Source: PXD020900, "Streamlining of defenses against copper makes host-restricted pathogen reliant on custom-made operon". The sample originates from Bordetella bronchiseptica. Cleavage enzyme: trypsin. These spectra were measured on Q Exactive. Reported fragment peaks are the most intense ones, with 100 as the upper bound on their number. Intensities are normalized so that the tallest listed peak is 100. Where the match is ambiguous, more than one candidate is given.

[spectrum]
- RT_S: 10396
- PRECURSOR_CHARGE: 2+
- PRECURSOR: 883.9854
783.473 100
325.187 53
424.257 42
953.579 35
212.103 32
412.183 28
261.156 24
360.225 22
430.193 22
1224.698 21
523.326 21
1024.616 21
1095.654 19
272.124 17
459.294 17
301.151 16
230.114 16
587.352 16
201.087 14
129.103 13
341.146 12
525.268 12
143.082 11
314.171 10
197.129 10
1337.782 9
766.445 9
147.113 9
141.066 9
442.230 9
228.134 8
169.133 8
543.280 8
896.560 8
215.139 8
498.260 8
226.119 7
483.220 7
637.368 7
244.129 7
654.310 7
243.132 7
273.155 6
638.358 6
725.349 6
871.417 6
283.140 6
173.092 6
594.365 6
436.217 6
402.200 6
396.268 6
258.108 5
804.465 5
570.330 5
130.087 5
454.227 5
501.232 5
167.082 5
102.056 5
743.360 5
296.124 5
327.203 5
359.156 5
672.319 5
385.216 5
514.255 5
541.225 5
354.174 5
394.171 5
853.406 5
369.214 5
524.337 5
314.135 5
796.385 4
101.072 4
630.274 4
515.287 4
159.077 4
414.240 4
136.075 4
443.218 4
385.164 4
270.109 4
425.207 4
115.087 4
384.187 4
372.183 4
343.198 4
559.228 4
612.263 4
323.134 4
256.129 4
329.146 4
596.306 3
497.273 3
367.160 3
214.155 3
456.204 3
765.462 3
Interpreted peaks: y1 +K at 147.113 | y2 +N at 261.156 | y3 +V at 360.225 | y4 +V at 459.294 | y5 +Q at 587.352 | y7 +PV at 783.473 | y8 +I at 896.560 | y9 +G at 953.579 | y10 +A at 1024.616 | y11 +A at 1095.654 | y12 +E at 1224.698 | y13 +I at 1337.782 | b2 +GT at 159.077 | b3 +A at 230.114 | b4 +A at 301.151 | b5 +E at 430.193 | b6 +I at 543.280 | b7 +E at 672.319 | b8 +A at 743.360 | b10 +AG at 871.417 | y1-H2O at 129.103 | y1-NH3 at 130.087 | y2-NH3 at 244.129 | y3-NH3 at 343.198 | y5-NH3 at 570.330 | y7-NH3 at 766.445 | b2-H2O at 141.066 | b3-H2O at 212.103 | b4-H2O at 283.140 | b5-H2O at 412.183 | b6-H2O at 525.268 | b7-H2O at 654.310 | b8-H2O at 725.349 | b9-H2O at 796.385 | b10-H2O at 853.406 | a4 at 273.155 | a5 at 402.200 | a6 at 515.287 | AA-CO internal at 115.087 | AA internal at 143.082 | PV-CO internal at 169.133 | TA internal at 173.092 | PV internal at 197.129 | AE internal at 201.087 | EI-CO internal at 215.139 | VQ internal at 228.134 | EI internal at 243.132 | AAE internal at 272.124 | AEI internal at 314.171 | PVQ internal at 325.187 | VQV internal at 327.203 | EAAG internal at 329.146 | PVQV internal at 424.257 | AEIE internal at 443.218 | PVQVV internal at 523.326 | PVQVVN internal at 637.368 | imm. Q at 101.072 | imm. E at 102.056
Peptide: GTAAEIEAAGIPVQVVNK [99%]
Calculated mass: 1765.9574 Da | Backbone bonds with an ion: 15 of 17 | Protein's organism: Bordetella bronchiseptica | Measured neutral mass: 1765.956 Da